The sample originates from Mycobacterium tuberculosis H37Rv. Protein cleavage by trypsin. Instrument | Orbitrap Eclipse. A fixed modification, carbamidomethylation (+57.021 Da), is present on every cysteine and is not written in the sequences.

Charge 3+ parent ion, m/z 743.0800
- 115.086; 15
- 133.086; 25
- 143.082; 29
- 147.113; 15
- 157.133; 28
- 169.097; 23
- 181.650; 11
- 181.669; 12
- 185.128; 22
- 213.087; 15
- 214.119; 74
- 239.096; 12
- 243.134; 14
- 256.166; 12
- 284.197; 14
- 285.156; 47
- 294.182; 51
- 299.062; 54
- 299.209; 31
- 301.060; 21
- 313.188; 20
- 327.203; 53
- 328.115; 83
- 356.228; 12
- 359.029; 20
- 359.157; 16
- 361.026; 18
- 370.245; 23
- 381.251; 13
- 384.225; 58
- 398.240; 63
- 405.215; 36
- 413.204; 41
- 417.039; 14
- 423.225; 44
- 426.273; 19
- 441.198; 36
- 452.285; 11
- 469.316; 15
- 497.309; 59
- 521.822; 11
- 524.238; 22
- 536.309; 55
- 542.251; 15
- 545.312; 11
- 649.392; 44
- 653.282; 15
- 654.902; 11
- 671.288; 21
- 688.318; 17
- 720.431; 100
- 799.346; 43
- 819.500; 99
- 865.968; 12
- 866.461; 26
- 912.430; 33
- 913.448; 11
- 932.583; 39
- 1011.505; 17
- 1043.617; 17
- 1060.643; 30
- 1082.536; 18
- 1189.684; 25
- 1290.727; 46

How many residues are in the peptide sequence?
21 residues in total.

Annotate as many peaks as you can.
[(147.113, "y1"), (294.182, "y2"), (423.225, "y3"), (536.309, "y4"), (649.392, "y5"), (720.431, "y6"), (819.500, "y7"), (932.583, "y8"), (1060.643, "y9"), (1189.684, "y10"), (1290.727, "y11"), (865.968, "y15++"), (143.082, "b2"), (214.119, "b3"), (327.203, "b4"), (398.240, "b5"), (497.309, "b6"), (405.215, "y3-H2O"), (1043.617, "y9-NH3"), (521.822, "y9-H2O++"), (115.086, "a2"), (299.209, "a4"), (370.245, "a5"), (469.316, "a6"), (157.133, "internal-AI-CO"), (185.128, "internal-AI"), (213.087, "internal-PD"), (243.134, "internal-IE"), (256.166, "internal-AAI"), (284.197, "internal-IAV"), (328.115, "internal-PDD"), (359.157, "internal-TEQ"), (381.251, "internal-IAVP"), (441.198, "internal-PDDI"), (671.288, "internal-PDDITE")]

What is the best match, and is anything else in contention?
AAAIAVPDDITEQLVAIIEFK [99%]